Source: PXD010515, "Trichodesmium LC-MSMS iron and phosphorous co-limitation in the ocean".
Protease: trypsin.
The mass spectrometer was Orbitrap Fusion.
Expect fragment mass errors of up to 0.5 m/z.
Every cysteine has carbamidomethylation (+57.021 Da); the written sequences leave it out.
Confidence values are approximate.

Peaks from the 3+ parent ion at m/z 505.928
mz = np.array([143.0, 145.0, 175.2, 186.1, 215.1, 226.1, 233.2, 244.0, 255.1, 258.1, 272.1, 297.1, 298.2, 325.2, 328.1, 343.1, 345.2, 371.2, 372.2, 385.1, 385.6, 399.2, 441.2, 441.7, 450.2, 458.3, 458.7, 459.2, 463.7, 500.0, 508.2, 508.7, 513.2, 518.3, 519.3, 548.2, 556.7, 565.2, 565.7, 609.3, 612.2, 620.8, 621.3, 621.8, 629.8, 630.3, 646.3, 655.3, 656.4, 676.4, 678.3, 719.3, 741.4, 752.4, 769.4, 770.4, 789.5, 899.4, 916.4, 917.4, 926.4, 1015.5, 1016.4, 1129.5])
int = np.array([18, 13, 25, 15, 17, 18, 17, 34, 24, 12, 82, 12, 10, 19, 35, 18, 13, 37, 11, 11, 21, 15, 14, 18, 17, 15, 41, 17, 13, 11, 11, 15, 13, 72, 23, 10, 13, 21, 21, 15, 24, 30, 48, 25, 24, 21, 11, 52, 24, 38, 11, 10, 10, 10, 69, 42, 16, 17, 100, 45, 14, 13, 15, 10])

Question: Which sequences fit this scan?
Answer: SGIENVFNHFVPR
Probability: 99%
Competing matches: none close

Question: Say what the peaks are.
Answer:
145.0: b(2)
175.2: y(1)
186.1: y(3) 2+
255.1: y(2)-NH3
258.1: b(3)
272.1: y(2)
328.1: y(5) 2+
371.2: y(3)
372.2: y(3) isotope
385.1: y(6) 2+
458.7: y(7) 2+
508.7: y(8) 2+
518.3: y(4)
519.3: y(4) isotope
565.7: y(9) 2+
629.8: y(10) 2+
655.3: y(5)
656.4: y(5) isotope
752.4: y(6)-NH3
769.4: y(6)
770.4: y(6) isotope
899.4: y(7)-NH3
916.4: y(7)
917.4: y(7) isotope
1015.5: y(8)
1129.5: y(9)

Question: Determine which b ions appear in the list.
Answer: b2 and b3.

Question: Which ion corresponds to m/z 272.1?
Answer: The ion y(2) accounts for m/z 272.1: the last 2 residues (PR), charge 1+.

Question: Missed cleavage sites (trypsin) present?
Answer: Zero.